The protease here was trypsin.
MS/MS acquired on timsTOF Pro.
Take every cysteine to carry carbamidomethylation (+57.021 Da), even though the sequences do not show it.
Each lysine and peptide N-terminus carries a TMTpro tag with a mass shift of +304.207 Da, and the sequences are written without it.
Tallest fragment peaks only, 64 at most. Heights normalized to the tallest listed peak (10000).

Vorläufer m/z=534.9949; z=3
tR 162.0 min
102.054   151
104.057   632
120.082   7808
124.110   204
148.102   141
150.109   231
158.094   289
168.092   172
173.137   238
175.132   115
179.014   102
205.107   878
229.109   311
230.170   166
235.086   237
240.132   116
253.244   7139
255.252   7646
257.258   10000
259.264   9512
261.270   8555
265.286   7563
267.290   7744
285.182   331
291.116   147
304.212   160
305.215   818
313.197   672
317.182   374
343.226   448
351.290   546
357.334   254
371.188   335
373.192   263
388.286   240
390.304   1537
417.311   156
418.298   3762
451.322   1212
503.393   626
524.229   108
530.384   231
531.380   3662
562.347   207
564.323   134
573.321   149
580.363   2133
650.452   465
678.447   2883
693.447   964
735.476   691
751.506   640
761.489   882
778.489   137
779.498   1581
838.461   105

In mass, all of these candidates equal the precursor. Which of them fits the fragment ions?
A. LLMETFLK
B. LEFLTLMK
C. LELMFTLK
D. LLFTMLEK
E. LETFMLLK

Answer: D
b and y ions matched to peaks: 3 for A, 2 for B, 2 for C, 7 for D and 2 for E.

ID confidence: 0.99
Annotation: 102.054: imm(E) | 120.082: imm(F) | 305.215: tag ion | 390.304: a1 | 418.298: b1 | 451.322: y1 | 503.393: a2 | 531.380: b2 | 562.347: y2-H2O | 580.363: y2 | 650.452: a3 | 678.447: b3 | 693.447: y3 | 751.506: a4 | 761.489: b4-H2O | 779.498: b4